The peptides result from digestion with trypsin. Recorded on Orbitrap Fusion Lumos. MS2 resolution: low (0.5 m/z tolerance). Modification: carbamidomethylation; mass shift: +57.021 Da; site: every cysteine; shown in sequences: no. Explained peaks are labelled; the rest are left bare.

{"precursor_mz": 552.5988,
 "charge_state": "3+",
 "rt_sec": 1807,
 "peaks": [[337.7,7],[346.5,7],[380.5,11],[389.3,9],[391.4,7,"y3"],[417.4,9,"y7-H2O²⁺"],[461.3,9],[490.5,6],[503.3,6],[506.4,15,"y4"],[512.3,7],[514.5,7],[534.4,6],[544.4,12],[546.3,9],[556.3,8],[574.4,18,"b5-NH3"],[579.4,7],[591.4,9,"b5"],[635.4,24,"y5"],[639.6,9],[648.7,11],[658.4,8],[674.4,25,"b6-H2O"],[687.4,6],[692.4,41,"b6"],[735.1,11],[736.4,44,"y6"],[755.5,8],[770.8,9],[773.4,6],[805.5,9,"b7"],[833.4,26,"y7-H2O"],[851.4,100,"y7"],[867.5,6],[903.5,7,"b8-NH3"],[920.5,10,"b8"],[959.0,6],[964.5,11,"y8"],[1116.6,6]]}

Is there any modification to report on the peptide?
No modification to report.

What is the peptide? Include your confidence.
1. FKEGETLDTEDLMK | 99%

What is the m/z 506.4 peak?
m/z 506.4 represents y4, namely the last 4 residues (DLMK), charge 1+.

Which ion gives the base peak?
The m/z 851.4 peak is y7, meaning the last 7 residues (DTEDLMK), charge 1+.